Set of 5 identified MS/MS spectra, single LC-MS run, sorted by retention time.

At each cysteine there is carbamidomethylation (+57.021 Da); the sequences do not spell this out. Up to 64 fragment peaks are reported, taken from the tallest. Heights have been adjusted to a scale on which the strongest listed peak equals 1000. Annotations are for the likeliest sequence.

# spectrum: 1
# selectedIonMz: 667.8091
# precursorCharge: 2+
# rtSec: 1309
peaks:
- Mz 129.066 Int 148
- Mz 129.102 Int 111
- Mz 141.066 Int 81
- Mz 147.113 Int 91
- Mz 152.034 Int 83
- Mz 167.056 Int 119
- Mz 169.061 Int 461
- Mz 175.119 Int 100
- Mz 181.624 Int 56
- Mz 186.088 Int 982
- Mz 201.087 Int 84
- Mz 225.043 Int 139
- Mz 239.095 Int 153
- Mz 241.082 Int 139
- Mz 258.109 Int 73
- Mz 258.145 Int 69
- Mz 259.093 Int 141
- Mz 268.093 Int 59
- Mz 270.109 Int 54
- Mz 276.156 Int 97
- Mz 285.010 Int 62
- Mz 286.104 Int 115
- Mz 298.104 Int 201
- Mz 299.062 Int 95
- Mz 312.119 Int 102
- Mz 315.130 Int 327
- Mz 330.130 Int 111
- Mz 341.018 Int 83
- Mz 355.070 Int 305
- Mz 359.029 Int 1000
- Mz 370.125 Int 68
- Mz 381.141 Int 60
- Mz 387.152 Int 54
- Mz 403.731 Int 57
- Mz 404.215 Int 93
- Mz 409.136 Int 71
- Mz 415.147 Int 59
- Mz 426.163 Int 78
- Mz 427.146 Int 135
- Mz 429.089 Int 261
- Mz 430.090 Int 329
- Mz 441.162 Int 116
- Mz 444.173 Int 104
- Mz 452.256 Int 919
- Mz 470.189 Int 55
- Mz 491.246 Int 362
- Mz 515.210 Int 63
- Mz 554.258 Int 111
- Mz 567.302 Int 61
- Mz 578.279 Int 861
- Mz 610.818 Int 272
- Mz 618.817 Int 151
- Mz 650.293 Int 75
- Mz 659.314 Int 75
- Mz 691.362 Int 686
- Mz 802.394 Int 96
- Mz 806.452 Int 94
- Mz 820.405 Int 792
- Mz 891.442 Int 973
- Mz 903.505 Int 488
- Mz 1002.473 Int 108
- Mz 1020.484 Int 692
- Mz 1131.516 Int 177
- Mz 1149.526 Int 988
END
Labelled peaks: y1 +K 147.113 | y2 +E 276.156 | y3 +Q 404.215 | y4 +S 491.246 | y5 +S 578.279 | y6 +L 691.362 | y7 +E 820.405 | y8 +A 891.442 | y9 +E 1020.484 | y10 +E 1149.526 | b2 +GQ 186.088 | b3 +E 315.130 | b4 +E 444.173 | b5 +A 515.210 | y1-H2O 129.102 | y2-H2O 258.145 | y7-H2O 802.394 | y9-H2O 1002.473 | y10-H2O 1131.516 | b2-NH3 169.061 | b3-NH3 298.104 | b4-H2O 426.163 | b4-NH3 427.146 | internal EA 201.087 | internal EE-H2O 241.082 | internal QE 258.109 | internal EE 259.093 | internal EEA-H2O 312.119 | internal EEA 330.130 | internal QEE 387.152
First choice: GQEEAELSSQEK (prob. 99%)
Calculated monoisotopic mass: 1333.5998 Da
Error: +2.9 ppm
Bond coverage: 10 of 11
Measured neutral mass: 1333.604 Da

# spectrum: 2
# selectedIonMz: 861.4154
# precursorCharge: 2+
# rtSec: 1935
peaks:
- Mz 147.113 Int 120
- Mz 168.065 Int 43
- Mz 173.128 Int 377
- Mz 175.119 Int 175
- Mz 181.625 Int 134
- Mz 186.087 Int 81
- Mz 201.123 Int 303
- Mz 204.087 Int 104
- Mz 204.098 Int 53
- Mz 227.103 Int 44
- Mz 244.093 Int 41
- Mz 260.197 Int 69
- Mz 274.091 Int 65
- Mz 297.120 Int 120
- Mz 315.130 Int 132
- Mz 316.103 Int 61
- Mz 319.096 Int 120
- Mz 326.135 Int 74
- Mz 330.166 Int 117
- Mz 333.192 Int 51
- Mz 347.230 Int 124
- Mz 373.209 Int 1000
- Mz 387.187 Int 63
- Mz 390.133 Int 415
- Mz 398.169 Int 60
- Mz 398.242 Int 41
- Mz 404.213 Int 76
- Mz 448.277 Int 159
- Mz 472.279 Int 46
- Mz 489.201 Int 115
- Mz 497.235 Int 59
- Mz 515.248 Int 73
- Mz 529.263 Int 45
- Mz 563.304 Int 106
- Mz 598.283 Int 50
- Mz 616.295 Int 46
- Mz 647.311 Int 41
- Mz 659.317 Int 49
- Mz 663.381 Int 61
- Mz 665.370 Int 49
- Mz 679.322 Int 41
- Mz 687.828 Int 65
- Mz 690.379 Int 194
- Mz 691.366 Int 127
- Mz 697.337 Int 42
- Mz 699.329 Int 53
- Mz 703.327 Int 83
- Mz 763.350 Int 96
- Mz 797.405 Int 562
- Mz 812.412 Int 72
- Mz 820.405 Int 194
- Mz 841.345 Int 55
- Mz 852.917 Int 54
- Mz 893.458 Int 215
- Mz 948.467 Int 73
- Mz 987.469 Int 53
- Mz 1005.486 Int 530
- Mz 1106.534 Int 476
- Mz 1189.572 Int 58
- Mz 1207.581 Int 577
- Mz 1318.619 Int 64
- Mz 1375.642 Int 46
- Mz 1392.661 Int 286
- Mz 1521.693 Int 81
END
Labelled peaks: y1 +K 147.113 | y2 +L 260.197 | y3 +S 347.230 | y4 +T 448.277 | y5 +D 563.304 | y6 +Q 691.366 | y7 +E 820.405 | y8 +Q 948.467 | y9 +G 1005.486 | y10 +T 1106.534 | y11 +T 1207.581 | y13 +GQ 1392.661 | y14 +E 1521.693 | b2 +SL 201.123 | b3 +E 330.166 | b4 +G 387.187 | b5 +Q 515.248 | b6 +T 616.295 | y9-H2O 987.469 | y11-H2O 1189.572 | y12-NH3 1318.619 | y12-H2O++ 659.317 | y13-NH3 1375.642 | y13-H2O++ 687.828 | b5-H2O 497.235 | b6-H2O 598.283 | b7-H2O 699.329 | a2 173.128 | internal GQ 186.087 | internal QD 244.093 | internal EGQ-H2O 297.120 | internal EGQ 315.130
First choice: SLEGQTTGQEQDTSLK (prob. 99%)
Calculated monoisotopic mass: 1720.8115 Da
Error: +2.7 ppm
Bond coverage: 14 of 15
Measured neutral mass: 1720.816 Da

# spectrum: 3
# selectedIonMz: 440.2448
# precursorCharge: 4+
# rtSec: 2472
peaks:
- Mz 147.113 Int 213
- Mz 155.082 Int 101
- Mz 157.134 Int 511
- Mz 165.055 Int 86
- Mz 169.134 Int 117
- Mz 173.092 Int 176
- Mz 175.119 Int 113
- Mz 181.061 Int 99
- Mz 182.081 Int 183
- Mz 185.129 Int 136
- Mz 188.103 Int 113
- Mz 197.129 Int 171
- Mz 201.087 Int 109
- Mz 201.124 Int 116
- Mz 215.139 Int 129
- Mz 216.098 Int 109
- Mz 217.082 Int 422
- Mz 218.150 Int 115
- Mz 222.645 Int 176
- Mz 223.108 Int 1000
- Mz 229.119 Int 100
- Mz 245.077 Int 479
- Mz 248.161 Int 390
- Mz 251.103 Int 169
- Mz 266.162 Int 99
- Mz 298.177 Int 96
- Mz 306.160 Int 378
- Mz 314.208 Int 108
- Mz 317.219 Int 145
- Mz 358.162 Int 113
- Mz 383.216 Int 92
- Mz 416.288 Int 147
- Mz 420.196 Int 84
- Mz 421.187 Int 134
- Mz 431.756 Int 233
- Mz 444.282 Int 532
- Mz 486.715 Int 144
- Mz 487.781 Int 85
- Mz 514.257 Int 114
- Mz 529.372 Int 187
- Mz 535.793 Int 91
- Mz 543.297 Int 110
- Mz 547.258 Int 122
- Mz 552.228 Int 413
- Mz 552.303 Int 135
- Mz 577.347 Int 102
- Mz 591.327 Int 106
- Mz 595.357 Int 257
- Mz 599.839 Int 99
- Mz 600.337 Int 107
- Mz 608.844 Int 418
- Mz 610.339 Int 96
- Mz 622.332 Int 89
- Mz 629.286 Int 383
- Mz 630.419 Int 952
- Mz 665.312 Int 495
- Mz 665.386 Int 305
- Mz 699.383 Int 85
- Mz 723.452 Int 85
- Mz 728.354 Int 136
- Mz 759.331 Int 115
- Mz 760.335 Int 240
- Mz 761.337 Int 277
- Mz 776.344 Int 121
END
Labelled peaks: y1 +K 147.113 | y5 595.357 | y6 +K 723.452 | y8++ +NH 487.781 | y9++ +E 552.303 | y10++ +L 608.844 | y11++ +I 665.386 | b2 +AL 185.129 | y2-H2O 266.162 | y5-H2O 577.347 | y9-H2O++ 543.297 | y10-H2O++ 599.839 | y10-NH3++ 600.337 | a2 157.134 | internal LDE 358.162
First choice: ALDEILENHKPTLHK (prob. 99%)
Calculated monoisotopic mass: 1756.9472 Da
Error: +1.7 ppm
Bond coverage: 8 of 14
Measured neutral mass: 1756.950 Da
Apparently also in the isolation window: SYTLVVAK/2 at m/z 440.76, with y2 218.150 | b2 251.103 | y3 317.219 | y4 416.288 | y5 529.372 | y6 630.419

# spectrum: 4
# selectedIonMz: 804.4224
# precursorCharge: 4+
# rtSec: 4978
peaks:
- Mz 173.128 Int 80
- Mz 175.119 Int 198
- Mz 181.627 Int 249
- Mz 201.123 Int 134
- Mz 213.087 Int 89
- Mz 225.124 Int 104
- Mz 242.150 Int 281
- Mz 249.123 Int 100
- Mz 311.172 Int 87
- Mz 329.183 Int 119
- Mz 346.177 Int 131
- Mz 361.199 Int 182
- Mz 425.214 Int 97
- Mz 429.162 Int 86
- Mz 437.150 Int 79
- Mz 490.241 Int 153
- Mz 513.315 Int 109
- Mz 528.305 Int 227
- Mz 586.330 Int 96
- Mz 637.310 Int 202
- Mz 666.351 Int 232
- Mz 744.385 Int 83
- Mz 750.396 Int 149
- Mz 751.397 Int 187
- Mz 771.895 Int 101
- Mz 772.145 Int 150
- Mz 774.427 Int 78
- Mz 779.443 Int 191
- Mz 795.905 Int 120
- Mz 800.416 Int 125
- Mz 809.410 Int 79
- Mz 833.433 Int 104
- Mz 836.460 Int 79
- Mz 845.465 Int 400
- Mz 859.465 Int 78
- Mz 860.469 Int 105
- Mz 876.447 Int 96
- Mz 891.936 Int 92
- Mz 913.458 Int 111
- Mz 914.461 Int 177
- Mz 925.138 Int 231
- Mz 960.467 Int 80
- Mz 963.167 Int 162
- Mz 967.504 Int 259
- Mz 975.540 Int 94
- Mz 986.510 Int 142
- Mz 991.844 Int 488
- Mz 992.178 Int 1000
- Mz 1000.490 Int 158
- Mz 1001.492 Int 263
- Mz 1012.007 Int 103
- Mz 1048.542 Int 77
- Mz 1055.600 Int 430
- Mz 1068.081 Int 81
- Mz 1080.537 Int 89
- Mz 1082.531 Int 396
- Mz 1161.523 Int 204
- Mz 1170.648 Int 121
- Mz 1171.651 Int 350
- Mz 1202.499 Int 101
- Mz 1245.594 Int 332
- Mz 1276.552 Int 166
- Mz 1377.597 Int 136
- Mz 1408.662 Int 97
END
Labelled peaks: y1 +R 175.119 | y4 +PLQ 513.315 | y6 +NF 774.427 | y7 +A 845.465 | y9 +PI 1055.600 | y9++ 528.305 | y15++ 836.460 | y24+++ 925.138 | y26+++ +SL 991.844 | b2 +LQ 242.150 | b3 +S 329.183 | b10 1245.594 | b18++ 1012.007 | b19++ +H 1080.537 | b2-NH3 225.124 | b3-H2O 311.172 | y26+++ iso1 992.178
First choice: LQSLFEDHFQGQLHSLAAHPIANFPLQR (prob. 90%)
Calculated monoisotopic mass: 3213.6472 Da
Error: +4.1 ppm
Bond coverage: 11 of 27
Measured neutral mass: 3213.660 Da
Apparently also in the isolation window: ETTDCSYLFEWR/2 at m/z 803.85, with y2 361.199 | y3 490.241 | y4 637.310 | y5 750.396 | y6 913.458 | y7 1000.490

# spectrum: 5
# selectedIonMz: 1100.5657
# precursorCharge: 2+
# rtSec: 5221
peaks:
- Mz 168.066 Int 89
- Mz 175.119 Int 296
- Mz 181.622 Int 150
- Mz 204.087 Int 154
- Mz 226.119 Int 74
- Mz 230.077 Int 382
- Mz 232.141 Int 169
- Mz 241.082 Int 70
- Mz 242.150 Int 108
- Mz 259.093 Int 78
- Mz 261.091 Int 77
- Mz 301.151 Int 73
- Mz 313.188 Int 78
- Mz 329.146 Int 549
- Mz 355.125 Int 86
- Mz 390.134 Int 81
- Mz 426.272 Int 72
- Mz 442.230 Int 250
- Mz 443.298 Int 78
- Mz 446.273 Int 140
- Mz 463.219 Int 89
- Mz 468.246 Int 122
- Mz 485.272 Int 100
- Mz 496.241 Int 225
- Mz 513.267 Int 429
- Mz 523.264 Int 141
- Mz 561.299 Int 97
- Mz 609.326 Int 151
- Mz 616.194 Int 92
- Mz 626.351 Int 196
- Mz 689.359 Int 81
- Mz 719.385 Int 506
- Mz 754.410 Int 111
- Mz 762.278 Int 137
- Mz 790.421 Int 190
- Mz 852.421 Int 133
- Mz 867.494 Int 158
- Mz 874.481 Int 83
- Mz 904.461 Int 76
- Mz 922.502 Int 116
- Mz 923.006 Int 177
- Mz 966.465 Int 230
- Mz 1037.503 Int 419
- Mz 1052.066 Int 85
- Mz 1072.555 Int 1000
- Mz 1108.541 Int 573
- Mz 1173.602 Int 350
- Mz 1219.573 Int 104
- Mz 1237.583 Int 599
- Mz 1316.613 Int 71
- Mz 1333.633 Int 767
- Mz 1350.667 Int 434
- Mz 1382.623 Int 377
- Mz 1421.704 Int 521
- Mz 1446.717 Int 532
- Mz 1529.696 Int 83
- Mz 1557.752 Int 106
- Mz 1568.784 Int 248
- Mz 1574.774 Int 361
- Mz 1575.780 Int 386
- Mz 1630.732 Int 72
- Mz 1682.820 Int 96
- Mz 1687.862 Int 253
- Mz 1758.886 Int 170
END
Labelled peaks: y1 +R 175.119 | y4 +GQY 523.264 | y6 +PV 719.385 | y7 +A 790.421 | y8 +N 904.461 | y10 +PA 1072.555 | y11 +T 1173.602 | y12 +C 1333.633 | y13 +L 1446.717 | y14 +Q 1574.774 | y15 +L 1687.862 | y16 +A 1758.886 | b2 +DN 230.077 | b3 +V 329.146 | b4 +L 442.230 | b5 +A 513.267 | b6 +L 626.351 | b7 +Q 754.410 | b8 +L 867.494 | y12-NH3 1316.613 | y14-NH3 1557.752 | b5-NH3 496.241 | b6-NH3 609.326 | a3 301.151 | a5 485.272 | internal LQ 242.150 | internal ALQ 313.188 | internal LALQ 426.272 | y14 iso1 1575.780
First choice: DNVLALQLCTPANAPVGQYR (prob. 99%)
Calculated monoisotopic mass: 2199.1106 Da
Error: +2.8 ppm
Bond coverage: 14 of 19
Measured neutral mass: 2199.117 Da

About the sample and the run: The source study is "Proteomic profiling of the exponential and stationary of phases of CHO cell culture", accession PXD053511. The sample comes from Cricetulus griseus. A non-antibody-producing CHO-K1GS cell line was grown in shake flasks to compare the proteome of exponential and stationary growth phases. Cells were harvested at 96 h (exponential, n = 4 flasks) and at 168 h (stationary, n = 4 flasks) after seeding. Proteins were digested with trypsin. Tandem mass spectra were obtained on Orbitrap Eclipse by means of HCD fragmentation.